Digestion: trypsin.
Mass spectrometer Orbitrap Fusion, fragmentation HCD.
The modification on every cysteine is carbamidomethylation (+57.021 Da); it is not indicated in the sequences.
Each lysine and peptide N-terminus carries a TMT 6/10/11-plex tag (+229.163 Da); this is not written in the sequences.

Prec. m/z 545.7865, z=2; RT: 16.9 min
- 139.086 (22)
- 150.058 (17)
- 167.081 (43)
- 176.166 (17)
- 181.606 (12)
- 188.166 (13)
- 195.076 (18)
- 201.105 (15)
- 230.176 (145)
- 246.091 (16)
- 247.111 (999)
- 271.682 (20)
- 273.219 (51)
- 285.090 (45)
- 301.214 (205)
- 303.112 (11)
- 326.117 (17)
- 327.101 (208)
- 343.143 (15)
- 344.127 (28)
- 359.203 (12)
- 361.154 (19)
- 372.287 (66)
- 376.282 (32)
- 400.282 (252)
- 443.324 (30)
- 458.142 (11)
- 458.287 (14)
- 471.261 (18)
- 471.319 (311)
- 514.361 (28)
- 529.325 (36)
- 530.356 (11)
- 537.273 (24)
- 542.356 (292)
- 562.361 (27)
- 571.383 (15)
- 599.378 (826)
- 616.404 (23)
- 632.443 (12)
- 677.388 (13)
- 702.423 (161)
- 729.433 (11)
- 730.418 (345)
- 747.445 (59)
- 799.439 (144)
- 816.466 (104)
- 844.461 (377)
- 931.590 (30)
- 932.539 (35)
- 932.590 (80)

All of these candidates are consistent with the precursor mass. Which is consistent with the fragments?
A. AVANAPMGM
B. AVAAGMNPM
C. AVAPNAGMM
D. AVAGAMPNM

Answer: B (AVAAGMNPM). Count of matched b and y ions: 3 for A, 9 for B, 3 for C and 6 for D.

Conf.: 99%
Labelled peaks: 150.058 is y1+ | 246.091 is internal-MN | 247.111 is y2+ | 273.219 is a1+ | 301.214 is b1+ | 303.112 is internal-GMN | 343.143 is y3-H2O+ | 344.127 is y3-NH3+ | 361.154 is y3+ | 372.287 is a2+ | 400.282 is b2+ | 443.324 is a3+ | 471.319 is b3+ | 514.361 is a4+ | 537.273 is prec-NH3++ | 542.356 is b4+ | 571.383 is a5+ | 599.378 is b5+ | 702.423 is a6+ | 730.418 is b6+ | 816.466 is a7+ | 844.461 is b7+